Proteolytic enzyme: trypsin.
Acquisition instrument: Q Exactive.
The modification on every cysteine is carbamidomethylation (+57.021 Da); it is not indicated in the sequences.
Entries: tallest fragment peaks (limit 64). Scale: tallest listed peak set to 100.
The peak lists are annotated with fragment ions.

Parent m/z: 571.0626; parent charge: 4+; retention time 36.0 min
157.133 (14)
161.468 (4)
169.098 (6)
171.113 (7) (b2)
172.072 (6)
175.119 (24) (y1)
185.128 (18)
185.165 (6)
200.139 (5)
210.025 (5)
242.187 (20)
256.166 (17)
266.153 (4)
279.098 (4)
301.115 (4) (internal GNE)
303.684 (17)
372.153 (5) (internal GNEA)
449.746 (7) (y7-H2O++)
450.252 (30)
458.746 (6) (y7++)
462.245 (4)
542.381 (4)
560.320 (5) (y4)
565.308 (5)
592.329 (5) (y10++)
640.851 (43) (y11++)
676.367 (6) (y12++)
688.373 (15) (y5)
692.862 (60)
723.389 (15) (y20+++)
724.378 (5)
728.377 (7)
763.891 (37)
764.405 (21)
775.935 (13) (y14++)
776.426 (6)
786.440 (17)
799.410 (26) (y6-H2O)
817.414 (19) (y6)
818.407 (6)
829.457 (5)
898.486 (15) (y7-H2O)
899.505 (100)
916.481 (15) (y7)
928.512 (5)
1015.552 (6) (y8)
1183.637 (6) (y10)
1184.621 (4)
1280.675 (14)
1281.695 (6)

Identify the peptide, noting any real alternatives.
LGNEAFVAKAPPAVVEQEQKR [0.99]

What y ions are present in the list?
y1, y4, y5, y6, y7, y8, y10, y11, y12, y14 and y20.

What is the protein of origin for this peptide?
Valine--tRNA ligase (valS, A0AA88Z3G6, Burkholderia cepacia), residues 915 to 935; number of other genes with the same peptide: 1.

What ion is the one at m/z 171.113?
m/z 171.113 is due to b2, that is, the first 2 residues (LG), charge 1+.